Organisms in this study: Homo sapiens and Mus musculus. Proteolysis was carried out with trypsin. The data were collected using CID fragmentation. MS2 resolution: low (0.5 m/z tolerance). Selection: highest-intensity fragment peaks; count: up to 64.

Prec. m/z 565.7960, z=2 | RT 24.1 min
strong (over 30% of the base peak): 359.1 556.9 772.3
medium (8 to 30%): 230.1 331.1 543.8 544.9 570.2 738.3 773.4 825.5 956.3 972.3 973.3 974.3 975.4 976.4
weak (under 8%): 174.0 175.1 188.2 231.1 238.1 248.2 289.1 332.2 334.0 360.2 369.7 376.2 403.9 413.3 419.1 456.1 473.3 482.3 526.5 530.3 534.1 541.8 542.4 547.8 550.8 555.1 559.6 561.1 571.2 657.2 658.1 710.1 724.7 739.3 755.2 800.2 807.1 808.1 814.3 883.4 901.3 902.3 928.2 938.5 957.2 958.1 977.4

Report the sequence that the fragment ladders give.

Precursor neutral mass is 1129.577 Da (m/z 565.7960, charge state 2+).

With water plus a proton (19.018) as the starting point, the y ladder from the C-terminus reads:
y1 175.1: +156.1 = R
y? 561.1: +386.0 = a gap that this step does not resolve
y? 772.3: +211.2 = a gap consistent with N + P
What remains between the final y ion and the whole peptide (MH+)? 358.3 = E with the terminal +229.16

We read the b series from the N-terminus, starting from a proton (1.007):
b1 359.1: +358.1 = E with the terminal +229.16
b2 456.1: +97.0 = P
b3 570.2: +114.1 = N
b5 738.3: +168.1 = a gap consistent with A + P
b6 825.5: +87.2 = S
b7 956.3: +130.8 = M
Mass difference, last b ion to MH+ minus H2O: 156.3 = R

Putting the steps together: (tmt)-EPN<168.1>SMR. This is not a full sequence.

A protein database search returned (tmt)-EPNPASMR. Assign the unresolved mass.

PA weighs 168.090, for the gap of 168.1.
The peptide's calculated mass is 1129.575 Da.

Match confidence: 99%
Ions assigned:
mz,ion
772.3,y7
359.1,b1
556.9,p-H2O^2
331.1,a1
773.4,y7 iso1
738.3,b5
825.5,b6
570.2,b3
956.3,b7
376.2,y3-NH3
561.1,y5
360.2,b1 iso1
938.5,b7-H2O
175.1,y1
739.3,b5 iso1
289.1,y2-NH3
957.2,b7 iso1
456.1,b2
571.2,b3 iso1
755.2,y7-NH3